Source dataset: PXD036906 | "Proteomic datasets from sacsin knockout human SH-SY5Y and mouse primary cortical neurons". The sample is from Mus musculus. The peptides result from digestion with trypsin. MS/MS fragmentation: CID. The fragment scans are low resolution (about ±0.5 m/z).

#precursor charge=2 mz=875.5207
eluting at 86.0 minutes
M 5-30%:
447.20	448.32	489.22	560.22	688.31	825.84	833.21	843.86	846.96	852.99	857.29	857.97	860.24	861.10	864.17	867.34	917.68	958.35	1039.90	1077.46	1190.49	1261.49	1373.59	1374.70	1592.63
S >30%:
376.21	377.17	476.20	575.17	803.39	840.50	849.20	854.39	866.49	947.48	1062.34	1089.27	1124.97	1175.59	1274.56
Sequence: (tmt)-FVVIDNC(cam)IALK(tmt)
P(correct): 99%
Error: +0.2 ppm
Protein's organism: Mus musculus
Measured neutral mass: 1749.027 Da
Order not fixed by the main ion series: none
Assignments:
376.21	y1
476.20	b2
489.22	y2
560.22	y3
575.17	b3
688.31	b4
803.39	b5
833.21	y5
866.49	prec-H2O²⁺
947.48	y6
1062.34	y7
1077.46	b7
1175.59	y8
1190.49	b8
1261.49	b9
1274.56	y9
1373.59	y10
1374.70	b10